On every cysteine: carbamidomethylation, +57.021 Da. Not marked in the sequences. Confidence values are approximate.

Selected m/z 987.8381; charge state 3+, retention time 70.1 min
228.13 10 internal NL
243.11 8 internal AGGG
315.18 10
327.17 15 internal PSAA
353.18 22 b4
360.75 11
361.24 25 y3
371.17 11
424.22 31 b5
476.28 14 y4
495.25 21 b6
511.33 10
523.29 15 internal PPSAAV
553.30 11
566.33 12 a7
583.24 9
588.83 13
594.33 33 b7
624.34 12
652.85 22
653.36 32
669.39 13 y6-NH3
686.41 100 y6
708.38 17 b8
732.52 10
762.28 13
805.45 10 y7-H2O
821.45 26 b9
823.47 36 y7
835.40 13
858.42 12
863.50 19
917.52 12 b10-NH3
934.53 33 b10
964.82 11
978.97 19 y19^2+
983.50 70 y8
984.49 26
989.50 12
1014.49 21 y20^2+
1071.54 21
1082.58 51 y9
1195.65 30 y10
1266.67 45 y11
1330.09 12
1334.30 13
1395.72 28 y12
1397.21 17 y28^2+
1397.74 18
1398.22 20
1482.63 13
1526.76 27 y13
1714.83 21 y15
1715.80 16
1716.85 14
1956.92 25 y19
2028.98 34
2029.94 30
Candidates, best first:
#1 APPSAAVNLIAGGGAGMMEALVCHPLDTIK: 99%
Mods: only the fixed ones
Chemical formula: C128H213N35O39S3
Calculated mass: 2960.4922 Da
Precursor error: +0.1 ppm
Organism: Gibberella zeae

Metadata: The biological source of the sample is Fusarium graminearum. Conditions of this sample: extract: stress granule-enriched fraction. Protein cleavage by trypsin. Acquired on Q Exactive.